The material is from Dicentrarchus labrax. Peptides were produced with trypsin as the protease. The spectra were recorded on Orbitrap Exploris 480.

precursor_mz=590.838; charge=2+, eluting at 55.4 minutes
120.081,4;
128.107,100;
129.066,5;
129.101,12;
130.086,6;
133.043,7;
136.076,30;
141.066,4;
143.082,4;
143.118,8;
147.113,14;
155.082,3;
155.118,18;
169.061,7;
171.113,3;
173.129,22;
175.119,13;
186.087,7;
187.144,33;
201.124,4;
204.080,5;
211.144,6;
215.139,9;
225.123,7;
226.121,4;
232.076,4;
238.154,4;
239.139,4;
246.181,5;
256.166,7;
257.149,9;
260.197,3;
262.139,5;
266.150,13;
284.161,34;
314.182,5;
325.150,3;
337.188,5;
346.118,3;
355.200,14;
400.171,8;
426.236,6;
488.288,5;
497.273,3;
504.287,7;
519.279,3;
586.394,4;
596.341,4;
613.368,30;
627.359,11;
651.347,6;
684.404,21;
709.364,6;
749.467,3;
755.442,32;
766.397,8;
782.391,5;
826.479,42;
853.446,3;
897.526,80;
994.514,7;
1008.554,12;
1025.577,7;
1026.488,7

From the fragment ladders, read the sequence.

For precursor m/z 590.838 and charge 2+: neutral mass 1179.661 Da.

Here is the y series, read from the C-terminus and starting from water plus a proton (19.018):
y1 175.119: +156.101 = R
y ion 613.368: +438.249 = a stretch that the mass alone does not identify
y ion 684.404: +71.036 = A
y ion 755.442: +71.038 = A
y ion 826.479: +71.037 = A
y ion 1025.577: +199.098 = a gap that may be A + Q (this step gives no order)
Going from the last y ion to the whole peptide (MH+): 155.09 = L/I with the terminal +42.01

Reading from the N-terminal end, the b series starts at a proton (1.007):
b ion 284.161: +283.154 = a stretch that the mass alone does not identify
b ion 355.200: +71.039 = A
b ion 426.236: +71.036 = A
b ion 497.273: +71.037 = A

Given the precursor mass, the b ion at 284.161 and the y ion at 1025.577 break bonds that are 128.06 apart: Q

Together the steps give (+42.01)-LQAAAA<438.249>R, with each open stretch written as its mass. Mass does not tell L from I, so L stands for either.

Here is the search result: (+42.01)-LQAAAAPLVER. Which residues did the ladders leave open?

Gap 438.249 -> PLVE (438.248)
Total: 1179.661 Da calculated, 1179.661 Da from the precursor.

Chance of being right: 85%
Interpreted peaks:
128.107	a1
826.479	y8
284.161	b2
755.442	y7
613.368	y5
684.404	y6
355.200	b3
266.150	b2-H2O
175.119	y1
1008.554	y10-NH3
1025.577	y10
256.166	a2
504.287	y10-H2O++
426.236	b4
211.144	internal-PL
337.188	b3-H2O
143.082	internal-AA
596.341	y5-NH3
497.273	b5